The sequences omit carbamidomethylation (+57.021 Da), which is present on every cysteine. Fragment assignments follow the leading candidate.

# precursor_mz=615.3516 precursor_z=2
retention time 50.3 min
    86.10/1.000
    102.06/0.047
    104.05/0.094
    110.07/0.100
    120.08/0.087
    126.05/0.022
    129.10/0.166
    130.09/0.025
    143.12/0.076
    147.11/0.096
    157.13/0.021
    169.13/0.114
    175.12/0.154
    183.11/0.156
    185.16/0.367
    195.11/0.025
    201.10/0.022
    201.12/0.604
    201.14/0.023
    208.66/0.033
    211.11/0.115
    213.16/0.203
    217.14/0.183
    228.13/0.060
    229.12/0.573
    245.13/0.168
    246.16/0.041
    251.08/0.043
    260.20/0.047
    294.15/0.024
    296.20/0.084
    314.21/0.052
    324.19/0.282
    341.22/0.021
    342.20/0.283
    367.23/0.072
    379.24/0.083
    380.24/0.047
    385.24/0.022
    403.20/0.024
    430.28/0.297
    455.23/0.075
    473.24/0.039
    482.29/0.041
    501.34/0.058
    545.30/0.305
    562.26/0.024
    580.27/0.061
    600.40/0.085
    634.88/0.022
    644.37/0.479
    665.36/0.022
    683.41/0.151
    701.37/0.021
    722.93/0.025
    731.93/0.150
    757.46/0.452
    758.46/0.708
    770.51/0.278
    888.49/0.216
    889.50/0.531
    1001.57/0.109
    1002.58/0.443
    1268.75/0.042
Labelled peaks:
y1	175.12
y2	246.16
y4	430.28
y5	545.30
y6	644.37
y7	757.46
y8	888.49
b2	229.12
b3	342.20
b4	473.24
b2-H2O	211.11
b3-H2O	324.19
b4-H2O	455.23
a1	102.06
a2	201.12
a3	314.21
int. VL-CO	185.16
int. VL	213.16
int. LM-CO	217.14
int. LM	245.13
L/I immonium	86.10
M immonium	104.05
Assignment: EVLMLVDALAR, probability 0.99
Modifications: none
Chemical formula: C54H96N14O16S
Precursor mass error: +3.0 ppm
Matched intensity: 59%
Bonds covered: 8 of 10
Observed mass: 1228.689 Da

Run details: This sample is of Burkholderia sp. H5.7(2011) origin. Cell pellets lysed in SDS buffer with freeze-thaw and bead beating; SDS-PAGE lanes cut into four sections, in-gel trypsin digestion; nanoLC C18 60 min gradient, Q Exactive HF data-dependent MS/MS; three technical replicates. Recorded for this sample: strain: SRS-46; genome: SAMN08567954; material: cells; treatment: uranyl nitrate; dose: 1000 µM uranium; time: 1 day; medium: 4 M medium with 0.04% yeast extract. Proteins were subjected to digestion with trypsin.